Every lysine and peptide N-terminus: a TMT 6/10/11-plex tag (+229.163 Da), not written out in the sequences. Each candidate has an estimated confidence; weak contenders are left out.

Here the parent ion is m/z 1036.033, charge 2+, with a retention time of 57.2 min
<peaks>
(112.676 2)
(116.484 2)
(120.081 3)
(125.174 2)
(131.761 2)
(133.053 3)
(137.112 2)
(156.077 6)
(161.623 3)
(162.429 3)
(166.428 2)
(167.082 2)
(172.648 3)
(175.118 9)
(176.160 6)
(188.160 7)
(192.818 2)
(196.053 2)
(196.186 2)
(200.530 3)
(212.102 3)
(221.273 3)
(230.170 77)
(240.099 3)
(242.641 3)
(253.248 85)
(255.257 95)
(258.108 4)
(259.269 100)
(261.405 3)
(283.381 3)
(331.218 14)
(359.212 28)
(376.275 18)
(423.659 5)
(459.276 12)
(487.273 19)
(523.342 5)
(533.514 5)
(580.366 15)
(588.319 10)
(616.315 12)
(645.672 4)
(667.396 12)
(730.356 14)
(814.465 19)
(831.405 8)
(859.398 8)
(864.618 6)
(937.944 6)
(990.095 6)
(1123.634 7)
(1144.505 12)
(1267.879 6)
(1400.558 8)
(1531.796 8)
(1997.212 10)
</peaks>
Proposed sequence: EQENEGNNIFSGFK
Match confidence: 0.99
Modifications: only the fixed ones | Chemical formula: C85[13C]8H141N21[15N]2O30 | Calculated monoisotopic mass: 2070.0424 Da | Bonds covered: 11 of 13 | Precursor neutral mass: 2070.051 Da | Termini: one end was not made by the enzyme | Residues the ladder does not order: G6-N8
Fragment annotation:
| m/z | ion |
|---|---|
| 376.28 | y1 |
| 523.34 | y2 |
| 580.37 | y3 |
| 667.40 | y4 |
| 814.47 | y5 |
| 359.21 | b1 |
| 487.27 | b2 |
| 616.32 | b3 |
| 730.36 | b4 |
| 859.40 | b5 |
| 1144.51 | b8 |
| 331.22 | a1 |
| 459.28 | a2 |
| 588.32 | a3 |
| 831.41 | a5 |
| 120.08 | imm F |
| 230.17 | whole tag |

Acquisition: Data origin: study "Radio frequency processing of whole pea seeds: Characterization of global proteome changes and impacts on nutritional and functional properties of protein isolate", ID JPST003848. This sample is of Lathyrus oleraceus subsp. oleraceus origin. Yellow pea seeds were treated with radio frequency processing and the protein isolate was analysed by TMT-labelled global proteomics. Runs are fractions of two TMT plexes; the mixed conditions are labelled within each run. Recorded for this sample: material: seed protein isolate. Digestion: trypsin. The data come from Q Exactive.